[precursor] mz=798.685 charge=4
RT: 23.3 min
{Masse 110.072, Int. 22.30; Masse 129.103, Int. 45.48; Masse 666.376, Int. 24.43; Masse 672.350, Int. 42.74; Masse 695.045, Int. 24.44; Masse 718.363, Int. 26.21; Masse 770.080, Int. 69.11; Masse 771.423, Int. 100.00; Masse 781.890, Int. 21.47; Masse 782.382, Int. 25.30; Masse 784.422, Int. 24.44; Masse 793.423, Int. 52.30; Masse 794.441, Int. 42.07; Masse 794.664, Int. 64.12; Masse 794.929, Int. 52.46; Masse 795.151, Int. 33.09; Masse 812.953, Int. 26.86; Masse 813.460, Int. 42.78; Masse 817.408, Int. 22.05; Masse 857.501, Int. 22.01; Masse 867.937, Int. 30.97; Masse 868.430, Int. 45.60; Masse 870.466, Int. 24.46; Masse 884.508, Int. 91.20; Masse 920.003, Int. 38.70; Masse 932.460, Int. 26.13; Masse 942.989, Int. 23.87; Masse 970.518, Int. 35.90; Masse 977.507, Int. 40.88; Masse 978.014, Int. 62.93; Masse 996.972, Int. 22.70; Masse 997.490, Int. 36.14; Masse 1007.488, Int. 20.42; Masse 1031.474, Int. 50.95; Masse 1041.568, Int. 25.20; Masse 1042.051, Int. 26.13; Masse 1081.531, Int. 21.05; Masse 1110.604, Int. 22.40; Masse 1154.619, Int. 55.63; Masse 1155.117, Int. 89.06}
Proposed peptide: ERIMAAVLPEKDVDGVHPVNRGYILSGQK
Chance of being right: 90%
Runners-up: nothing close
Modified residues: none | Monoisotopic mass: 3190.6921 Da | Share of listed intensity explained: 59% | Bonds covered: 9 of 28 | Measured neutral mass: 3190.711 Da
Fragment assignments: Imm-H (110.07), y1-H2O (129.10), y12 2+ (666.38), b6 (672.35), y21 3+ (770.08), b7 (771.42), b14 2+ (784.42), precursor-NH3 4+ (794.44), y15 2+ (812.95), y15 2+ isotope (813.46), y16 2+ (870.47), b8 (884.51), y17 2+ (920.00), b18-H2O 2+ (970.52), y18 2+ (977.51), y18 2+ isotope (978.01), y19 2+ (1041.57), b10 (1110.60), y21 2+ (1154.62), b21-H2O 2+ (1155.12)

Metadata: The sample derives from Acididesulfobacillus acetoxydans. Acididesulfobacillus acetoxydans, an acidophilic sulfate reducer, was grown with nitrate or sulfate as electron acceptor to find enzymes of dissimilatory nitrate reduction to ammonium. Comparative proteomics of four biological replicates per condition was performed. Sample conditions: strain: DSM 29876; material: cells; medium: anoxic basal medium with glycerol and yeast extract; time: mid-exponential phase; treatment: sulfate as electron acceptor (20 mM sulfate). Protein digestion was performed with trypsin. These are HCD spectra acquired on Orbitrap Exploris 480.